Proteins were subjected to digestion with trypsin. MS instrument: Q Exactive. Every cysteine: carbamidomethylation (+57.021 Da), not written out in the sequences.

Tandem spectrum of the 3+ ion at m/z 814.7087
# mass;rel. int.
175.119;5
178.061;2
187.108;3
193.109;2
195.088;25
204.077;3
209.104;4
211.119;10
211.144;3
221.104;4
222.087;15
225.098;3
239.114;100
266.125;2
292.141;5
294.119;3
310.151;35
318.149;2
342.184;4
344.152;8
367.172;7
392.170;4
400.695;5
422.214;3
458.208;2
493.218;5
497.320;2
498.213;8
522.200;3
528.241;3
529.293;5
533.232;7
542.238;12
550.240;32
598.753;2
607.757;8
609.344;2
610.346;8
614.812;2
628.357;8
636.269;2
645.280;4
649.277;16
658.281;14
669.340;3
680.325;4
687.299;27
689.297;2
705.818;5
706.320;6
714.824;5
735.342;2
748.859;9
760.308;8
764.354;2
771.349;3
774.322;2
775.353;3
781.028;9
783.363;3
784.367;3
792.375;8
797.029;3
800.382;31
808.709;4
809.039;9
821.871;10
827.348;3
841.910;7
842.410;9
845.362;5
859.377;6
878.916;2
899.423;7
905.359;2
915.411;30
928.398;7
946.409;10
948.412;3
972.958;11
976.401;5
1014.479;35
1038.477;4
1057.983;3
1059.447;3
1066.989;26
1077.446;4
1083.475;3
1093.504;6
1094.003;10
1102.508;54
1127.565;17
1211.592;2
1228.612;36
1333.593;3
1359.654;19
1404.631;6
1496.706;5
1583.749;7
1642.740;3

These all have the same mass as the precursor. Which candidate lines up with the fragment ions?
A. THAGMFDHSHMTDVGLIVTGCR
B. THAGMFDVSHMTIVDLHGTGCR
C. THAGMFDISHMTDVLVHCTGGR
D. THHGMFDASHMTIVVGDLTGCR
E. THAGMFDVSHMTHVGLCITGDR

B fits best. Looking at matched b and y ions, we get 15 for A, 42 for B, 17 for C, 6 for D and 28 for E.

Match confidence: near certain
Matched peaks:
239.114: b2
1102.508: y20++
1228.612: y11
310.151: b3
1014.479: y9
550.240: y5
800.382: y7
915.411: y8
687.299: y6
1066.989: y19++
195.088: int(HG)
1359.654: y12
1127.565: y10
649.277: b12-H2O++
658.281: b12++
542.238: b10++
972.958: y17++
1094.003: y20-NH3++
211.119: a2
946.409: b9
821.871: b15++
781.028: y21+++
748.859: y13++
809.039: parent-NH3+++
842.410: y15++ 13C
792.375: y14++
760.308: b7
607.757: b11++
344.152: y6++
498.213: b5
367.172: b4
928.398: b9-H2O
1583.749: y14
841.910: y15++
899.423: y16++
1093.504: y20-H2O++
859.377: b8
706.320: b13-H2O++ 13C
292.141: b3-H2O
400.695: y7++
175.119: y1
705.818: b13-H2O++
1496.706: y13
493.218: y4
714.824: b13++
808.709: parent-H2O+++
221.104: b2-H2O
209.104: int(HA)
680.325: y12++
645.280: b6
1038.477: y18++
392.170: y3
1057.983: y19-H2O++
187.108: int(VS)
1642.740: b15
783.363: y7-NH3
1083.475: b10
225.098: int(SH)
735.342: y20+++
598.753: b11-H2O++
1211.592: y11-NH3
458.208: y8++
266.125: int(HAG)
764.354: b14++
614.812: y11++